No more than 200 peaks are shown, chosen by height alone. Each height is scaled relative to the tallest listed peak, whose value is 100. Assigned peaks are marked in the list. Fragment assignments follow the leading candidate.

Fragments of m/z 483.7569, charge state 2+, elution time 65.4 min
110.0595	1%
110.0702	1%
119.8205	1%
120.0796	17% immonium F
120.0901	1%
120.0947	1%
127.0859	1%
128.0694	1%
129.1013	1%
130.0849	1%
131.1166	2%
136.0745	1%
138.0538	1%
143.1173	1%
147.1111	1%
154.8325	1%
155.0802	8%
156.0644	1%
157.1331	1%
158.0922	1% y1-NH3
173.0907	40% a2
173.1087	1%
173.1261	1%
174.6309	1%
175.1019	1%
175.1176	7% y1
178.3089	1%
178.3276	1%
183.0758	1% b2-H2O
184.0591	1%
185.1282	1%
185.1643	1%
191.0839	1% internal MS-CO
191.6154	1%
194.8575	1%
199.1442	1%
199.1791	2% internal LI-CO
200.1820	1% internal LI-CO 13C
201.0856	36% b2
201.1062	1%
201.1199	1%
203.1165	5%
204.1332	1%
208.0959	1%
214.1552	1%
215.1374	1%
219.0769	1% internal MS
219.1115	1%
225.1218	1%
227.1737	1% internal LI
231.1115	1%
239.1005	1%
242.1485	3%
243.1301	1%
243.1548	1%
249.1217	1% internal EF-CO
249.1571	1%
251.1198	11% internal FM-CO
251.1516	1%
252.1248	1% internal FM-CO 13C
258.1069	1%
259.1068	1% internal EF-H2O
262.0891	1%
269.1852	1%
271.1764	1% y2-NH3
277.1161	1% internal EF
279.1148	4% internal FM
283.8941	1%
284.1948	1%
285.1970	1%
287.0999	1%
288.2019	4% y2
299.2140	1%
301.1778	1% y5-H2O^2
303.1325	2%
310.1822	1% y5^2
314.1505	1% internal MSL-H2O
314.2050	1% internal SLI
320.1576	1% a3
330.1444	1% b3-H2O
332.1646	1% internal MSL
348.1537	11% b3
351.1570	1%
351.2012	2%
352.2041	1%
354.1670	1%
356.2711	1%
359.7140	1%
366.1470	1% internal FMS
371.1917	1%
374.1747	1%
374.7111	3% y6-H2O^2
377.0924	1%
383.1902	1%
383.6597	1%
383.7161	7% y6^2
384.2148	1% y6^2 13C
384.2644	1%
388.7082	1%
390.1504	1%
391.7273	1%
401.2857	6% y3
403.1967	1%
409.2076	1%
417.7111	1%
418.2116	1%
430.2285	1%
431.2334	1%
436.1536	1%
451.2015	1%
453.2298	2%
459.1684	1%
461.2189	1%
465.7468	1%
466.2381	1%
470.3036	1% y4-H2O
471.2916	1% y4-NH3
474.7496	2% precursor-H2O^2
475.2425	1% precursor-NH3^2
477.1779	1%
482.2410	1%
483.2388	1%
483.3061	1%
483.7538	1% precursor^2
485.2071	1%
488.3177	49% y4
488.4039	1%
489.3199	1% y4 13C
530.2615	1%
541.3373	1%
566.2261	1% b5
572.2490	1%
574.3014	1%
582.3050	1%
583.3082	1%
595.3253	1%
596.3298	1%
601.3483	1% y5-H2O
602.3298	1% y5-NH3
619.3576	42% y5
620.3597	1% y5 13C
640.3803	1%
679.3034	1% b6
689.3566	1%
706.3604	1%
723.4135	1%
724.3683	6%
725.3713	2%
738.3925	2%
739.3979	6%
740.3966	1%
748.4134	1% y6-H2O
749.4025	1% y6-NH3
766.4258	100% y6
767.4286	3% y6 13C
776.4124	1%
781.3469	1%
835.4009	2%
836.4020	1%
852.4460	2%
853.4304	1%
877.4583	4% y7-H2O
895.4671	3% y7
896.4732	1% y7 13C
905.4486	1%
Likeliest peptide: AEFMSLIR
Estimated probability: 0.99
Matched intensity: 81%; Backbone bonds with an ion: 7 of 7; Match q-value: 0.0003; Precursor neutral mass: 965.499 Da
Probably co-isolated: LQELMFGK, 2+, precursor 483.26. Ions: 147.1111: y1 | 204.1332: y2 | 242.1485: b2 | 351.2012: y3 | 371.1917: b3 | 482.2410: y4 | 595.3253: y5 | 724.3683: y6

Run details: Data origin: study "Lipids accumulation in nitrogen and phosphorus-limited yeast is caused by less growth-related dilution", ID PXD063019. The study covers Yarrowia lipolytica and Rhodotorula toruloides. The sample: strain: IFO0880; material: cells; method: label-free data-dependent acquisition, Orbitrap Fusion Lumos. The digesting enzyme was trypsin. Frag. method: HCD.